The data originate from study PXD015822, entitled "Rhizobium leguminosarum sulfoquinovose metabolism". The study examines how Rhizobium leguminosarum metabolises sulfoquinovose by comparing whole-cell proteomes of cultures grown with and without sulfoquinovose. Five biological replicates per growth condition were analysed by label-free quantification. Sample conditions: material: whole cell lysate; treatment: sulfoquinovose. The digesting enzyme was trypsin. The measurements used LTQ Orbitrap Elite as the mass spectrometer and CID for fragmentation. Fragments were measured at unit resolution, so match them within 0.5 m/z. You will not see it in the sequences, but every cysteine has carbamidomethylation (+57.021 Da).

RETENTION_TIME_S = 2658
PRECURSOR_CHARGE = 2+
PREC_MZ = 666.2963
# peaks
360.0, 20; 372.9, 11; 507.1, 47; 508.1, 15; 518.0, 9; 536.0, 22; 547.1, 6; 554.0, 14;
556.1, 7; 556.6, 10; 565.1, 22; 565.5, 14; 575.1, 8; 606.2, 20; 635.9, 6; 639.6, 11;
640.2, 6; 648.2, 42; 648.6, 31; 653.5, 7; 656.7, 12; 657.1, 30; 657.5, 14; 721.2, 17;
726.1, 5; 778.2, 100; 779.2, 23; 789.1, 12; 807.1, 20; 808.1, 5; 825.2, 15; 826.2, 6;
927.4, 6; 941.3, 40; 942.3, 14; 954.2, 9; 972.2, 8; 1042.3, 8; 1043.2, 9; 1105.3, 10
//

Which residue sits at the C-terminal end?
Arginine [R].

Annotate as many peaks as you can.
360.0,y3
507.1,y4
606.2,y5
721.2,y6
778.2,y7
941.3,y8
1042.3,y9
565.1,y10^2+
554.0,b5
726.1,b7
825.2,b8
972.2,b9
1043.2,b10
556.1,y10-H2O^2+
372.9,b4-H2O
536.0,b5-H2O
954.2,b9-H2O
657.1,precursor-H2O^2+
508.1,y4 M+1
779.2,y7 M+1
826.2,b8 M+1
942.3,y8 M+1

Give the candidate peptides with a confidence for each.
SDSTYGDVFANR
How sure: firm, 99%

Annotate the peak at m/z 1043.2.
m/z 1043.2, ion b10, the first 10 residues (SDSTYGDVFA), charge 1+.

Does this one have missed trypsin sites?
No missed cleavages.

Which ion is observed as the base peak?
The peak at m/z 778.2 belongs to y7, i.e. the last 7 residues (GDVFANR), charge 1+.

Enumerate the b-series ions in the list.
b5, b7, b8, b9 and b10.